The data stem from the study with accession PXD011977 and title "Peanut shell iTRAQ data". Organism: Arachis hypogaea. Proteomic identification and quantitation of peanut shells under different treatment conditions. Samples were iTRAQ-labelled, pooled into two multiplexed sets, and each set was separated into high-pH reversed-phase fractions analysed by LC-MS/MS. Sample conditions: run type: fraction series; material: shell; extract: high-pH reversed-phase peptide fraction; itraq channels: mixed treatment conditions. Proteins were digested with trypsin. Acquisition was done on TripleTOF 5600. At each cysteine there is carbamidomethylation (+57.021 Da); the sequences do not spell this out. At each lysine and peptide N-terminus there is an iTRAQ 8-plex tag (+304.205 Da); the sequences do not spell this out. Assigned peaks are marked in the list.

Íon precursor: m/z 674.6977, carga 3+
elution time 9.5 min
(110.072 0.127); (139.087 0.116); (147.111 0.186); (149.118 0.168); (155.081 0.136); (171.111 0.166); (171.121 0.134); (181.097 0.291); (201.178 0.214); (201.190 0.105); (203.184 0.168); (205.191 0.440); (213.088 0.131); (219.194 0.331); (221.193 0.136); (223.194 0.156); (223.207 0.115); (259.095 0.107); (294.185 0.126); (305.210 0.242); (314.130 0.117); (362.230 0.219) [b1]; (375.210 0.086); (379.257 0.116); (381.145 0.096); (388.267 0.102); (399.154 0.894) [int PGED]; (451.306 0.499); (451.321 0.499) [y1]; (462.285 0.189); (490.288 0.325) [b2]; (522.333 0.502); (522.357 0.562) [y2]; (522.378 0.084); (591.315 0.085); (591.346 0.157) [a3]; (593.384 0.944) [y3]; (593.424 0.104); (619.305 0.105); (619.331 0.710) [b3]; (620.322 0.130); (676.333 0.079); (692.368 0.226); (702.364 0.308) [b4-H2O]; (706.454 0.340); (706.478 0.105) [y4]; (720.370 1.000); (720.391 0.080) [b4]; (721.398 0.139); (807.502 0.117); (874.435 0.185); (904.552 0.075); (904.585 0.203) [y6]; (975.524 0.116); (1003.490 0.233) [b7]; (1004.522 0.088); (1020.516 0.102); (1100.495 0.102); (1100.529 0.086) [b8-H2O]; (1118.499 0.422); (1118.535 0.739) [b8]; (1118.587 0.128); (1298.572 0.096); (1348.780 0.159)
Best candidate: GQETPGEDPTLAAK, high, 99%
PTMs: only the fixed ones
Monoisotopic mass: 2021.0891 Da
Error: -8.8 ppm
Intensity explained: 40%
Bonds covered: 10 of 13
Precursor neutral mass: 2021.071 Da
Stretches of unproven order: P5-E7, P9-T10